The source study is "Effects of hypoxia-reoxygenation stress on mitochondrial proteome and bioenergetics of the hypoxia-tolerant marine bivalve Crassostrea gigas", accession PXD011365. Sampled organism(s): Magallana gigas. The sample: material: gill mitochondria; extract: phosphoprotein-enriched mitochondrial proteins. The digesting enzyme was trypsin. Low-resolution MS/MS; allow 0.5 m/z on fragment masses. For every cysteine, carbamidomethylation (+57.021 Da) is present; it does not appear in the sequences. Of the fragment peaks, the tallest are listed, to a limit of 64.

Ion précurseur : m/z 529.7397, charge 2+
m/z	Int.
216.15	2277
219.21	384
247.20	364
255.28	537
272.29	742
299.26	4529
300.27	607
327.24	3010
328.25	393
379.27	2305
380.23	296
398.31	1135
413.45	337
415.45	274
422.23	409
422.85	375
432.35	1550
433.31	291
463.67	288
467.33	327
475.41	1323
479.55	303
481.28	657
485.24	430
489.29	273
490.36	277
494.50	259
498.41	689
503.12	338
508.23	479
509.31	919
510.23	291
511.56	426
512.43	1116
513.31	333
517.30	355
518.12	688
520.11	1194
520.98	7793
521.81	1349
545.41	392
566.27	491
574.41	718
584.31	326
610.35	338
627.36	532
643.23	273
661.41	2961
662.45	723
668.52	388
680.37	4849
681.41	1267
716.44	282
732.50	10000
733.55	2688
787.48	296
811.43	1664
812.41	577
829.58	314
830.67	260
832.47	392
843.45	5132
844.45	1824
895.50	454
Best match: TNYFTCPR
Chance of being right: 0.98
Modifications: only the fixed ones | Molecular formula: C46H67N13O14S | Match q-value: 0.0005 | Precursor neutral mass: 1057.465 Da | Residues the ladder does not order: T1-N2, F4-T5, P7-R8
Explained peaks:
ion	m/z
y2	272.29
y3	432.35
y5	680.37
y6	843.45
b2	216.15
b3	379.27
b5	627.36
b6	787.48
y2-NH3	255.28
b4-H2O	508.23
b4-NH3	509.31
b5-NH3	610.35
precursor-H2O++	520.98
b3 13C	380.23
y3 13C	433.31
b4-NH3 13C	510.23
y5 13C	681.41
y6 13C	844.45